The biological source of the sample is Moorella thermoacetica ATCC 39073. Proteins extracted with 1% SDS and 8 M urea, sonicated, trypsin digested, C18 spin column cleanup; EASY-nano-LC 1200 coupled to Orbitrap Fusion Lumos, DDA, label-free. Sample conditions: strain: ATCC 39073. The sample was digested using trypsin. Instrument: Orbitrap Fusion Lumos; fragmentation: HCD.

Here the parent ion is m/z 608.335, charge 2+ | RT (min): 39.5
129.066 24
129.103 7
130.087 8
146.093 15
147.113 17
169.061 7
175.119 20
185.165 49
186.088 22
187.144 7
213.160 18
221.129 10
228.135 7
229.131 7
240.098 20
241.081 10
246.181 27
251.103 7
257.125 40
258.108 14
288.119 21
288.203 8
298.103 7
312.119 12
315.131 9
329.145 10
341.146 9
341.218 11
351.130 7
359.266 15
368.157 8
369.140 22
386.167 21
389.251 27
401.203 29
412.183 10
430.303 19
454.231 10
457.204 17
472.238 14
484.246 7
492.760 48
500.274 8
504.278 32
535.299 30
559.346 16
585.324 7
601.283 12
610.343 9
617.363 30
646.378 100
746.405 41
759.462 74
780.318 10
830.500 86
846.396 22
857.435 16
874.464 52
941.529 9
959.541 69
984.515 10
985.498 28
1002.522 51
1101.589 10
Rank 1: AGQEAISEAIVK
Conf.: 0.99
Other possibilities: none close
Mods: none
Chemical formula: C52H90N14O19
Calculated mass: 1214.6507 Da
Share of listed intensity explained: 53%
Backbone bonds with an ion: 10 of 11
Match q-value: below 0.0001
Observed mass: 1214.655 Da
Fragment assignments:
147.113,y_1
246.181,y_2
359.266,y_3
430.303,y_4
559.346,y_5
646.378,y_6
759.462,y_7
830.500,y_8
959.541,y_9
129.066,b_2
257.125,b_3
386.167,b_4
457.204,b_5
129.103,y_1-H2O
130.087,y_1-NH3
941.529,y_9-H2O
535.299,y_10-H2O++
240.098,b_3-NH3
368.157,b_4-H2O
369.140,b_4-NH3
229.131,a_3
186.088,GQ internal
258.108,QE internal
288.119,SEA internal
315.131,GQE internal
329.145,QEA internal
401.203,EAIS internal
Likely interfering peptide: IVQQEIDTIR, charge 2, m/z 607.84; its peaks: y_1 175.119, b_2 213.160, y_2 288.203, b_3 341.218, y_3 389.251, y_4 504.278, y_5 617.363, y_6 746.405, y_7 874.464, y_8 1002.522, y_9 1101.589